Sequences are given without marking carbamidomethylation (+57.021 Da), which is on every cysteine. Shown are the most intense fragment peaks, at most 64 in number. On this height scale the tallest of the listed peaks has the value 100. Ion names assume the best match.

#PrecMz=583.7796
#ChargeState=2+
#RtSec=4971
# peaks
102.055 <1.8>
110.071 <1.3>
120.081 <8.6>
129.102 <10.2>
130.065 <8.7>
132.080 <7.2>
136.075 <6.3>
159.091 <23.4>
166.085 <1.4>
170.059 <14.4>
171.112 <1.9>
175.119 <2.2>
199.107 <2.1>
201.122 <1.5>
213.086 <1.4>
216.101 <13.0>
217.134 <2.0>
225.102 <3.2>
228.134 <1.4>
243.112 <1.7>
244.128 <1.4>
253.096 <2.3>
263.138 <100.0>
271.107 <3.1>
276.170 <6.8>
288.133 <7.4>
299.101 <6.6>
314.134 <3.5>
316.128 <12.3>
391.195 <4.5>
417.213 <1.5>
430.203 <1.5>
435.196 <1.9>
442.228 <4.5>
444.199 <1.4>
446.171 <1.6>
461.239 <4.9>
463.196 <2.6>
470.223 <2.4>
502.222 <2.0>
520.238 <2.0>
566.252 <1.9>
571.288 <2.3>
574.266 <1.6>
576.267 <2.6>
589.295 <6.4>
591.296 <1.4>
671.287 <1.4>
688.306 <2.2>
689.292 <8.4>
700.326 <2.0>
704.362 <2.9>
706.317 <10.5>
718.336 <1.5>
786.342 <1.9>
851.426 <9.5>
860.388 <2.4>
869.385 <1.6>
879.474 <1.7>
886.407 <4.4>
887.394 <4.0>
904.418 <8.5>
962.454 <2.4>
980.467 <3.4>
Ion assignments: 166.085 y1 | 263.138 y2 | 461.239 y4 | 576.267 y5 | 704.362 y6 | 851.426 y7 | 980.467 y8 | 316.128 b2 | 463.196 b3 | 591.296 b4 | 706.317 b5 | 904.418 b7 | 417.213 y7-H2O++ | 962.454 y8-H2O | 574.266 b4-NH3 | 688.306 b5-H2O | 689.292 b5-NH3 | 786.342 b6-NH3 | 886.407 b7-H2O | 887.394 b7-NH3 | 444.199 b7-NH3++ | 288.133 a2 | 435.196 a3 | 171.112 PT-CO internal | 199.107 PT internal | 213.086 DP internal | 244.128 KD internal | 276.170 FK internal | 314.134 DPT internal | 391.195 FKD internal | 442.228 KDPT internal | 520.238 EFKD internal | 102.055 Imm-E | 120.081 Imm-F | 159.091 Imm-W
Top hit: WEFKDPTPF
ID confidence: confident
Mods: none
Calculated monoisotopic mass: 1165.5444 Da
Bonds covered: 7 of 8
Species: Marchantia polymorpha
Termini: one end was not made by the enzyme

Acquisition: The biological source of the sample is Marchantia polymorpha. Sample conditions: run type: fraction series; material: thallus with rhizoids; pooled conditions: Tak-1, Tak-2, Mpfer-1, Mpmri-1; extract: strong cation exchange fractionation; fraction: SCX fraction 8. The peptides come from proteins digested with trypsin. Data were collected with HCD fragmentation on Q Exactive Plus.